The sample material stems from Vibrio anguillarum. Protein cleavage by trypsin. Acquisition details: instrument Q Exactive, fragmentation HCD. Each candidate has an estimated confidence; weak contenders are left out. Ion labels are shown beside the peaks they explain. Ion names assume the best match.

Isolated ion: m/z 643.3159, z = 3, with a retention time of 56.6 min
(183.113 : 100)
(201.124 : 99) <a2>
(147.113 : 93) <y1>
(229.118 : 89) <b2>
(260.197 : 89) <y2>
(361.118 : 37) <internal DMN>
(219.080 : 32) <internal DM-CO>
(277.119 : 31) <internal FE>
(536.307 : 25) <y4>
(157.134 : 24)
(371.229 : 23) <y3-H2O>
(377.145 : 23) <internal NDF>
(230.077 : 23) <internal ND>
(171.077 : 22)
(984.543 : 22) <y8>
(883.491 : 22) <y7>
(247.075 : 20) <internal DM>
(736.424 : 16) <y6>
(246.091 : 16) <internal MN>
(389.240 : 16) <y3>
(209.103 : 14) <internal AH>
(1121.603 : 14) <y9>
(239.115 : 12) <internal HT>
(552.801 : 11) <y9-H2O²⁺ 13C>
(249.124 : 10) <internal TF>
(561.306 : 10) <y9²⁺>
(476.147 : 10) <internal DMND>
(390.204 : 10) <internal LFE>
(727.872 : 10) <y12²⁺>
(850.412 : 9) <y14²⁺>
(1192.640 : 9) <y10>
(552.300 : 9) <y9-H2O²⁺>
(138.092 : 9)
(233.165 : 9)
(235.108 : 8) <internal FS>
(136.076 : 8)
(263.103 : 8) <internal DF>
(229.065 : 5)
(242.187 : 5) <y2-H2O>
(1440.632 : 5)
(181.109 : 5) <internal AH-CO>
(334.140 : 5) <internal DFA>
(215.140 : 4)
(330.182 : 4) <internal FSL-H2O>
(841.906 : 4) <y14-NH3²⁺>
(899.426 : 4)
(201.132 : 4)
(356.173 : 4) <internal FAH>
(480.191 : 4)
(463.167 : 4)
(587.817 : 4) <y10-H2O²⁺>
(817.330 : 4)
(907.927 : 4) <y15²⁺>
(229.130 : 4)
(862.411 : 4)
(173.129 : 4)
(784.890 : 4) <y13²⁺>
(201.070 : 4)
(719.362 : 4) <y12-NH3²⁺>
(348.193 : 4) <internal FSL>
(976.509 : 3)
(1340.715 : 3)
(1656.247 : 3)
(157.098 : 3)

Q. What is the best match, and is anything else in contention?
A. LDMNDFAHTFSLFEIK [0.99]

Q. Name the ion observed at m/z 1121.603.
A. The identity of the m/z 1121.603 peak is y9: the last 9 residues (HTFSLFEIK), charge 1+.

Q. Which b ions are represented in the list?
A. b2.

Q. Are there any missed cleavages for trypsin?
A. The peptide contains none.